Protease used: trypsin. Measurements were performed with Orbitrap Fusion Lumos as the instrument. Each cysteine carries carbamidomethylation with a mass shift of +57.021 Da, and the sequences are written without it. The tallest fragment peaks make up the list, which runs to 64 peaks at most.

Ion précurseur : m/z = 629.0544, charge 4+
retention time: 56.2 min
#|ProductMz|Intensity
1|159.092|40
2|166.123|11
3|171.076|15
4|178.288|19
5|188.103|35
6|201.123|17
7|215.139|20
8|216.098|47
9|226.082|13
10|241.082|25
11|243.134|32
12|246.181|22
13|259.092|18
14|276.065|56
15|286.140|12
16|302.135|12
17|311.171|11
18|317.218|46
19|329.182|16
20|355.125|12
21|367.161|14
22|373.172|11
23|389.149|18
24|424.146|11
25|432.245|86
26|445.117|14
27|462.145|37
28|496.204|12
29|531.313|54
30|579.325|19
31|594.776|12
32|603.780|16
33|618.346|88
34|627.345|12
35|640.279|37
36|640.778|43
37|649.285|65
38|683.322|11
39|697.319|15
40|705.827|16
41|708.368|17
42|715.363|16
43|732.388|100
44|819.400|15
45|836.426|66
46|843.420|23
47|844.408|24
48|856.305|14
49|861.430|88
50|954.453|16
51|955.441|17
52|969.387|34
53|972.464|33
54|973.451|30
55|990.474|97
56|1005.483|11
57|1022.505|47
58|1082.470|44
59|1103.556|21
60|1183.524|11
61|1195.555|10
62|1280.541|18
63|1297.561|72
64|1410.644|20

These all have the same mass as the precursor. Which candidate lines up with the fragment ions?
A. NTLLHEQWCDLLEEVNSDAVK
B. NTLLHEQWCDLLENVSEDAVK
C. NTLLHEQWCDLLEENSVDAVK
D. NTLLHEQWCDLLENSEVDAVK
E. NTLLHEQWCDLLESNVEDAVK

Pick C, NTLLHEQWCDLLEENSVDAVK.

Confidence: almost certain
Annotated peaks: 159.092 [W immonium], 188.103 [a2], 215.139 [int. TL], 216.098 [b2], 241.082 [int. EE-H2O], 243.134 [int. LE], 246.181 [y2], 259.092 [int. EE], 276.065 [int. CD], 286.140 [int. VDA], 302.135 [int. SVD], 311.171 [b3-H2O], 317.218 [y3], 329.182 [b3], 373.172 [int. SVDA], 389.149 [int. CDL], 432.245 [y4], 462.145 [int. WCD], 531.313 [y5], 579.325 [b5], 618.346 [y6], 640.279 [b10-H2O++], 640.778 [b10-NH3++], 649.285 [b10++], 697.319 [b11-NH3++], 705.827 [b11++], 708.368 [b6], 715.363 [y7-NH3], 732.388 [y7], 819.400 [b7-NH3], 836.426 [b7], 843.420 [y8-H2O], 844.408 [y8-NH3], 861.430 [y8], 972.464 [y9-H2O], 973.451 [y9-NH3], 990.474 [y9], 1005.483 [b8-NH3], 1022.505 [b8], 1103.556 [y10], 1280.541 [b10-NH3], 1297.561 [b10], 1410.644 [b11]